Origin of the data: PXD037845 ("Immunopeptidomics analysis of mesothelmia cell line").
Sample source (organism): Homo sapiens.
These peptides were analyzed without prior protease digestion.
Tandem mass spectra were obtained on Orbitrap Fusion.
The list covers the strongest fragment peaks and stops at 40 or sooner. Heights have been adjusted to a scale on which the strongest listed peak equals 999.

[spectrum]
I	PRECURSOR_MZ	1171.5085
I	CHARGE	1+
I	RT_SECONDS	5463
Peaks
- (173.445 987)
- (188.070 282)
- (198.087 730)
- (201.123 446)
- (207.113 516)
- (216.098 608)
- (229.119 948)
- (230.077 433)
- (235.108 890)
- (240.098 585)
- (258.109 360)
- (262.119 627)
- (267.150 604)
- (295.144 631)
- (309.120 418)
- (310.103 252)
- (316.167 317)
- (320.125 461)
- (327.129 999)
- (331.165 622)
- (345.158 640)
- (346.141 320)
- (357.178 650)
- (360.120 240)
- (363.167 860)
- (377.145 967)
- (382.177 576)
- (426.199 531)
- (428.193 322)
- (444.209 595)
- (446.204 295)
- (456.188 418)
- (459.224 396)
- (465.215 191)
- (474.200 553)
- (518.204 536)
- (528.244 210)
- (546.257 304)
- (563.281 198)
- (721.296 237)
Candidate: VEQSFFNDW (high, 99%)
Mods: none; Monoisotopic mass: 1170.4982 Da; Mass error: +2.6 ppm; Explained intensity: 17%; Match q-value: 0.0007; Protein match: Acyl-CoA 6-desaturase (FADS2, O95864); Position in protein: 366-374; Order not fixed by the main ion series: V1-E2, F5-N7, D8-W9
Labelled peaks: b2 at 229.119, b3 at 357.178, b4 at 444.209, b4-H2O at 426.199, y2 at 320.125, a2 at 201.123